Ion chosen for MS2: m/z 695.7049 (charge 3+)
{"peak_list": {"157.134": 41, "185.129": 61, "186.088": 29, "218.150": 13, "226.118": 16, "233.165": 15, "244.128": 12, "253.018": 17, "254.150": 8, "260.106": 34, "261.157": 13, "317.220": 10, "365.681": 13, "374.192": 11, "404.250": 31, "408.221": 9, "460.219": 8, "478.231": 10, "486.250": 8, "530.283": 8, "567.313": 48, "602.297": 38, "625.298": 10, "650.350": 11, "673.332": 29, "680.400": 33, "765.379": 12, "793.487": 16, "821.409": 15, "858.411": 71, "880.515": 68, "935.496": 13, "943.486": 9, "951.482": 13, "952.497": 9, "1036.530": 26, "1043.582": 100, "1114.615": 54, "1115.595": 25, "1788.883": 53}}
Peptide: VC(cam)ITGAAGQIAYSLLYSVAK - 99%
Modified residues: carbamidomethylation on C2 | Molecular formula: C94H153N23O28S | Error: -2.3 ppm | Bonds covered: 13 of 19 | Taxon: Nematostella vectensis | Precursor neutral mass: 2084.093 Da
Peak identities: 157.134 (internal-IA-CO); 185.129 (internal-IA); 186.088 (internal-GQ); 218.150 (y2); 260.106 (b2); 317.220 (y3); 404.250 (y4); 567.313 (y5); 602.297 (b6); 673.332 (b7); 680.400 (y6); 793.487 (y7); 858.411 (b9); 880.515 (y8); 1043.582 (y9); 1114.615 (y10)

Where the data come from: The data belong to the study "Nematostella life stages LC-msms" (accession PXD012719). The sample was prepared from Nematostella vectensis. Enzyme: trypsin. The instrument was Q Exactive. Fragment m/z values are singly charged equivalents where a charge could be assigned, and as recorded otherwise.